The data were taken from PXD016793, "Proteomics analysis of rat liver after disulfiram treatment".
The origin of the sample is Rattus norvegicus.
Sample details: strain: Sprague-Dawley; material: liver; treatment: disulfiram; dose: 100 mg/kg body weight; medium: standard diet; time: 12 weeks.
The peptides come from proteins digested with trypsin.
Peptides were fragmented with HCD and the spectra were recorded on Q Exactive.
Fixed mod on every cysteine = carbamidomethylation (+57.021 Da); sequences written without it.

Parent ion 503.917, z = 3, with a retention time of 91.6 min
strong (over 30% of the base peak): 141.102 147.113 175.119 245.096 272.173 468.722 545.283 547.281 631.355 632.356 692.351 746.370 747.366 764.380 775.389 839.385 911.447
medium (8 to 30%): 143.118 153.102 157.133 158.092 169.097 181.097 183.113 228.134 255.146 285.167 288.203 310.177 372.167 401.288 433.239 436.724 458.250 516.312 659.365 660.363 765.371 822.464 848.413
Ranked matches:
  INAYHFPDELYK: 90%
Modifications: none | Explained intensity: 15% | Bonds covered: 5 of 11 | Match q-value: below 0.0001 | Neutral mass: 1508.729 Da
Peak labels:
  147.113 y1
  228.134 b2
  310.177 y2
  746.370 b6
  764.380 y6
  911.447 y7
Further peaks fit a co-eluting peptide: APM[Oxidation]FSWPR, charge 2, m/z 504.24; its peaks: b2 169.097, y1 175.119, y2 272.173, y3 458.250, y4 545.283, y5 692.351, y6 839.385